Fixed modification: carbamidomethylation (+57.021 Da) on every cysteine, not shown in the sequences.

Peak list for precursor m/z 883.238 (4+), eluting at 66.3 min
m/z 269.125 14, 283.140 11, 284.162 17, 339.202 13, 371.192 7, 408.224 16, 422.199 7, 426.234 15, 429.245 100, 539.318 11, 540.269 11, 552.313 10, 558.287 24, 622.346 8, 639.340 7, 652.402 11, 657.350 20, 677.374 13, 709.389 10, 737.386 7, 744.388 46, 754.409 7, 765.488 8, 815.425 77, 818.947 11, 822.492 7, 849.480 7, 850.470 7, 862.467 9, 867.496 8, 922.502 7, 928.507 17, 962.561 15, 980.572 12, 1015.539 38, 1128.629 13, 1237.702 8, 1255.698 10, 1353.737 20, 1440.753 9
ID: GSAPLTNLLIGFAPNGLGISPVSPQLSIASVEPGQK
Estimated confidence: 0.90
Mods: none
Molecular formula: C159H261N41O49
Explained intensity: 88%
Cleavages seen: 16 of 35
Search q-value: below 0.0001
Order taken from the database: G1-L5, T6-L8, G11-A13, P14-I19, P21-S23, P24-Q25, P33-K36
Assignments:
429.245: y4
815.425: y8
744.388: y7
1015.539: y10
558.287: y5
1353.737: y13
657.350: y6
928.507: y9
284.162: internal SPV
962.561: b10-H2O
426.234: b5
269.125: internal PNG
339.202: internal PQL
677.374: y13++
1128.629: y11
980.572: b10
539.318: internal PLTNL
283.140: internal APN
652.402: internal PLTNLL
818.947: y16++
552.313: internal PNGLGI
1255.698: b13
862.467: y17++
1237.702: b13-H2O
867.496: b9
371.192: internal SPVS
849.480: b9-H2O
639.340: y6-H2O
850.470: b9-NH3
754.409: b8
737.386: b8-NH3

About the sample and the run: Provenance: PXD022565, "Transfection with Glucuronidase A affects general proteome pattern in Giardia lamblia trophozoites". This one is from Giardia duodenalis assemblage B. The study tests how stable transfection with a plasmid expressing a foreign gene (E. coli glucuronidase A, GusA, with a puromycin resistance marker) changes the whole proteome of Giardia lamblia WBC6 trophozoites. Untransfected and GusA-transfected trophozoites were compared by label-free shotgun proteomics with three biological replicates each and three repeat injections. Sample details: strain: WBC6; material: trophozoites; genotype: wild type (untransfected); medium: modified TYI-S-33. The protein sample was treated with trypsin for digestion. These are HCD spectra acquired on Q Exactive HF.